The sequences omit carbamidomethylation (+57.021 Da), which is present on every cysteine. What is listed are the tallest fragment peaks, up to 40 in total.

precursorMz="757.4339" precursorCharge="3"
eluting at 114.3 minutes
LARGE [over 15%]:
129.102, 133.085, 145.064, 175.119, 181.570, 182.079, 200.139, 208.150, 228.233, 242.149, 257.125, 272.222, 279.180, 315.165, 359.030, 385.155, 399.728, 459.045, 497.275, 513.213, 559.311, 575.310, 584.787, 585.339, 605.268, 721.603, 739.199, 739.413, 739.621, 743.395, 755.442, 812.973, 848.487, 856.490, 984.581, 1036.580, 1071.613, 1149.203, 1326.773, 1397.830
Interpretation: AKDFLAGGIAAAISKTAVAPIER - confident
PTMs: none
Molecular formula: C102H172N28O30
Calculated mass: 2269.2794 Da
Error: +0.2 ppm
Bond coverage: 12 of 22
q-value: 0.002
Protein's organism: Homo sapiens
Neutral mass: 2269.280 Da
Cleavage: one end was not made by the enzyme
Stretches of unproven order: A1-K2, F4-L5, G7-I9, A11-I13, A17-V18, A19-E22
Fragment ions: 175.119 y1 | 200.139 b2 | 242.149 internal LAG | 315.165 b3 | 497.275 y4-NH3 | 575.310 b5 | 585.339 y5 | 755.442 y7 | 812.973 y17++ | 848.487 y18++ | 856.490 y8 | 984.581 y9 | 1071.613 y10 | 1326.773 y13 | 1397.830 y14

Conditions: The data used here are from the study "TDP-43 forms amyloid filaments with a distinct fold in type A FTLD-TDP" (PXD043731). The sample derives from Homo sapiens. Protease: chymotrypsin. MS/MS on Orbitrap Eclipse, fragmentation by HCD.